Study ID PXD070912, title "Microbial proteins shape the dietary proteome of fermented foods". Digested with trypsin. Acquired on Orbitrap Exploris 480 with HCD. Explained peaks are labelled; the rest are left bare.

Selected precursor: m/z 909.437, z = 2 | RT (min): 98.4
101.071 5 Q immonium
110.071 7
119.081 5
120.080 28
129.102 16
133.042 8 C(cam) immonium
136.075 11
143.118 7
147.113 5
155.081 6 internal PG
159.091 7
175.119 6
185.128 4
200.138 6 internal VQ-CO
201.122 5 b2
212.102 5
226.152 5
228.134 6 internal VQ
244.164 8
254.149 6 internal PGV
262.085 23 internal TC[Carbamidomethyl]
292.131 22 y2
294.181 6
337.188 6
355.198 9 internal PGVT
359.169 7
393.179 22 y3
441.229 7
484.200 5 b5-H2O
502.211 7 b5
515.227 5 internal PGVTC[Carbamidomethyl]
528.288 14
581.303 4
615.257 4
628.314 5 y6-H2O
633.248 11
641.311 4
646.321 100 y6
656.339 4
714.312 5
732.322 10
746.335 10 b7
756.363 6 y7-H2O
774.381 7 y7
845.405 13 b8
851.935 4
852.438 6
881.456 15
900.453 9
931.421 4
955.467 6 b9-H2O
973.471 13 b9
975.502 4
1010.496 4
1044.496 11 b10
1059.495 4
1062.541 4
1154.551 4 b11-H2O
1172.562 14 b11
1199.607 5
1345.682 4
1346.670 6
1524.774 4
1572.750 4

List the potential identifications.
- ISGEDLMVQAQPGVTC[Carbamidomethyl]L 0.99

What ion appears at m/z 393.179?
Peak at m/z 393.179, assigned y3: the last 3 residues (TCL), charge 1+.

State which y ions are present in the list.
y2, y3, y6 and y7.